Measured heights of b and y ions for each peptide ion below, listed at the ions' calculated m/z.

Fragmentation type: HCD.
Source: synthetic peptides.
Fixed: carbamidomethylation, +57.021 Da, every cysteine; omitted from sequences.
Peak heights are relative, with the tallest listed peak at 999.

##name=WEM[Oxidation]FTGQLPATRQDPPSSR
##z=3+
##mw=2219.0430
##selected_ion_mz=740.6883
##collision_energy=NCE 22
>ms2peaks
x=316.129 I=235 label=b2
x=463.165 I=176 label=b3
x=543.289 I=999 label=y5
x=606.310 I=353 label=y11++
x=662.852 I=176 label=y12++
x=711.281 I=59 label=b5
x=726.881 I=118 label=y13++
x=755.392 I=588 label=y14++
x=805.916 I=411 label=y15++
x=839.388 I=353 label=b14++
x=879.450 I=529 label=y16++
x=952.968 I=646 label=y17++
x=1009.445 I=118 label=b8
x=1017.489 I=176 label=y18++
$$$$

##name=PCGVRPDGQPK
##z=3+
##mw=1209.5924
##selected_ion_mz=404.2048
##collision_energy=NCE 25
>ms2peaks
x=147.113 I=23 label=y1
x=244.166 I=182 label=y2
x=258.091 I=68 label=b2
x=285.644 I=45 label=b5++
x=391.684 I=68 label=b7++
x=429.246 I=45 label=y4
x=477.262 I=454 label=y9++
x=484.224 I=159 label=b9++
x=557.277 I=999 label=y10++
x=641.325 I=23 label=y6
$$$$

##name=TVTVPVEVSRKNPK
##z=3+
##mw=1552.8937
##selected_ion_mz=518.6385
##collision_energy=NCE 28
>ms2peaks
x=201.123 I=260 label=b2
x=244.166 I=40 label=y2
x=302.171 I=50 label=b3
x=479.277 I=10 label=y8++
x=577.338 I=869 label=y10++
x=626.872 I=120 label=y11++
x=677.396 I=999 label=y12++
x=726.930 I=20 label=y13++
x=1153.669 I=30 label=y10
$$$$

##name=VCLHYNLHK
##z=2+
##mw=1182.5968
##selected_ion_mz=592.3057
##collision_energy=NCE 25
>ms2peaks
x=147.113 I=470 label=y1
x=260.106 I=779 label=b2
x=284.172 I=290 label=y2
x=373.190 I=240 label=b3
x=397.256 I=80 label=y3
x=406.214 I=140 label=y6++
x=462.756 I=400 label=y7++
x=510.249 I=320 label=b4
x=511.299 I=210 label=y4
x=519.253 I=659 label=b8++
x=542.771 I=999 label=y8++
x=673.313 I=120 label=b5
x=674.362 I=460 label=y5
x=787.356 I=150 label=b6
x=811.421 I=739 label=y6
x=900.440 I=440 label=b7
x=924.505 I=869 label=y7
x=1037.499 I=500 label=b8
x=1084.536 I=70 label=y8
$$$$

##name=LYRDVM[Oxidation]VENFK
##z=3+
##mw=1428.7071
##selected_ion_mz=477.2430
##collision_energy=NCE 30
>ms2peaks
x=147.113 I=220 label=y1
x=274.645 I=120 label=b4++
x=277.155 I=30 label=b2
x=294.181 I=200 label=y2
x=324.179 I=50 label=b5++
x=397.697 I=80 label=b6++
x=408.224 I=220 label=y3
x=537.267 I=410 label=y4
x=548.283 I=400 label=b4
x=568.774 I=30 label=b9++
x=577.287 I=330 label=y9++
x=636.335 I=470 label=y5
x=647.351 I=440 label=b5
x=658.819 I=999 label=y10++
x=783.371 I=90 label=y6
x=794.387 I=160 label=b6
x=882.439 I=10 label=y7
x=893.455 I=20 label=b7
$$$$

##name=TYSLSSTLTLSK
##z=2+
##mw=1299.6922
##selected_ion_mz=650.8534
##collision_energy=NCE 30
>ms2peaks
x=147.113 I=100 label=y1
x=234.145 I=120 label=y2
x=265.118 I=519 label=b2
x=347.229 I=80 label=y3
x=352.150 I=240 label=b3
x=448.277 I=140 label=y4
x=465.234 I=20 label=b4
x=561.361 I=70 label=y5
x=662.408 I=90 label=y6
x=749.440 I=240 label=y7
x=836.472 I=609 label=y8
x=949.556 I=250 label=y9
x=1036.589 I=999 label=y10
x=1199.652 I=20 label=y11
$$$$

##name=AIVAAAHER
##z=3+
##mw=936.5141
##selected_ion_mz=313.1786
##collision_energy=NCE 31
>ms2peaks
x=175.119 I=450 label=y1
x=185.128 I=180 label=b2
x=221.114 I=450 label=y3++
x=256.632 I=360 label=y4++
x=284.197 I=20 label=b3
x=292.151 I=460 label=y5++
x=304.162 I=230 label=y2
x=327.670 I=410 label=y6++
x=377.204 I=40 label=y7++
x=441.220 I=440 label=y3
x=512.258 I=589 label=y4
x=583.295 I=999 label=y5
x=654.332 I=799 label=y6
x=753.400 I=30 label=y7
$$$$

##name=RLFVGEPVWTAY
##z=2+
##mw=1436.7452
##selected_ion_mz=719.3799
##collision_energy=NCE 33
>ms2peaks
x=182.081 I=290 label=y1
x=253.118 I=170 label=y2
x=351.700 I=30 label=b6++
x=354.166 I=60 label=y3
x=400.227 I=130 label=b7++
x=417.261 I=30 label=b3
x=449.761 I=40 label=b8++
x=516.329 I=80 label=b4
x=540.245 I=40 label=y4
x=542.801 I=100 label=b9++
x=573.351 I=40 label=b5
x=593.324 I=60 label=b10++
x=702.393 I=729 label=b6
x=736.366 I=20 label=y6
x=799.446 I=40 label=b7
x=898.515 I=999 label=b8
x=1084.594 I=210 label=b9
x=1185.641 I=80 label=b10
x=1256.679 I=30 label=b11
$$$$

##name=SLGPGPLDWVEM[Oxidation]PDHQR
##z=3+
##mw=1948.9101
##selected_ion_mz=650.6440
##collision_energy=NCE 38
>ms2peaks
x=175.119 I=220 label=y1
x=201.123 I=340 label=b2
x=220.622 I=60 label=y3++
x=258.145 I=20 label=b3
x=303.178 I=150 label=y2
x=326.662 I=130 label=y5++
x=400.179 I=40 label=y6++
x=440.236 I=899 label=y3
x=464.701 I=50 label=y7++
x=514.235 I=20 label=y8++
x=555.263 I=100 label=y4
x=607.275 I=20 label=y9++
x=652.316 I=999 label=y5
x=664.788 I=70 label=y10++
x=721.330 I=20 label=y11++
x=737.383 I=20 label=b8
x=769.856 I=20 label=y12++
x=798.367 I=70 label=y13++
x=799.352 I=190 label=y6
x=928.394 I=280 label=y7
x=1027.463 I=150 label=y8
x=1213.542 I=70 label=y9
x=1328.569 I=60 label=y10
x=1441.653 I=20 label=y11
$$$$

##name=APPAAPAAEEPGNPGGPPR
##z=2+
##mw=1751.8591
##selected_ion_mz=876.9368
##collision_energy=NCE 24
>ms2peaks
x=169.097 I=190 label=b2
x=266.150 I=80 label=b3
x=337.187 I=220 label=b4
x=369.224 I=30 label=y3
x=408.224 I=999 label=b5
x=426.246 I=10 label=y4
x=505.277 I=40 label=b6
x=576.314 I=50 label=b7
x=580.320 I=120 label=y6
x=647.351 I=70 label=b8
x=673.328 I=230 label=y14++
x=708.847 I=60 label=y15++
x=776.394 I=50 label=b9
x=792.892 I=170 label=y17++
x=841.418 I=340 label=y18++
x=848.437 I=250 label=y9
x=905.436 I=120 label=b10
x=977.480 I=80 label=y10
x=1106.522 I=70 label=y11
x=1173.553 I=50 label=b13
x=1177.560 I=60 label=y12
x=1248.597 I=40 label=y13
x=1345.650 I=889 label=y14
x=1416.687 I=80 label=y15
x=1487.724 I=20 label=y16
x=1584.776 I=190 label=y17
$$$$

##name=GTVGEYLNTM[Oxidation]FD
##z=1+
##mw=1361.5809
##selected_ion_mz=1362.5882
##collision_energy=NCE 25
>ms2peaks
x=428.149 I=450 label=y3
x=444.209 I=160 label=b5
x=529.196 I=480 label=y4
x=607.272 I=450 label=b6
x=643.239 I=999 label=y5
x=720.356 I=689 label=b7
x=756.323 I=969 label=y6
x=834.399 I=529 label=b8
x=919.387 I=659 label=y7
x=935.447 I=779 label=b9
x=1082.482 I=629 label=b10
x=1105.451 I=380 label=y9
x=1204.519 I=280 label=y10
x=1229.551 I=420 label=b11
$$$$

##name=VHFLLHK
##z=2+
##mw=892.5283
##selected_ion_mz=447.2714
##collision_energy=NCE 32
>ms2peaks
x=147.113 I=360 label=y1
x=237.135 I=999 label=b2
x=284.172 I=440 label=y2
x=384.203 I=270 label=b3
x=397.256 I=150 label=y3
x=397.737 I=929 label=y6++
x=497.287 I=150 label=b4
x=510.340 I=170 label=y4
x=610.371 I=130 label=b5
x=657.408 I=839 label=y5
x=747.430 I=40 label=b6
x=794.467 I=70 label=y6
$$$$

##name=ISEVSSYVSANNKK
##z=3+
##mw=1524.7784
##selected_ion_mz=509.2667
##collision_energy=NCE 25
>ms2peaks
x=147.113 I=20 label=y1
x=201.123 I=130 label=b2
x=330.166 I=20 label=b3
x=331.185 I=20 label=y6++
x=380.719 I=10 label=y7++
x=462.251 I=10 label=y8++
x=503.294 I=60 label=y4
x=505.767 I=30 label=y9++
x=549.283 I=170 label=y10++
x=574.331 I=30 label=y5
x=598.817 I=180 label=y11++
x=661.363 I=160 label=y6
x=663.338 I=410 label=y12++
x=706.854 I=999 label=y13++
x=760.431 I=70 label=y7
x=923.495 I=30 label=y8
x=1010.527 I=30 label=y9
x=1097.559 I=50 label=y10
$$$$

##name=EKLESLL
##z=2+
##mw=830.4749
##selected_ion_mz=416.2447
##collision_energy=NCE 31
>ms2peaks
x=132.102 I=999 label=y1
x=245.186 I=110 label=y2
x=258.145 I=90 label=b2
x=371.229 I=100 label=b3
x=500.271 I=20 label=b4
x=587.304 I=869 label=b5
x=700.388 I=250 label=b6
x=702.440 I=20 label=y6
$$$$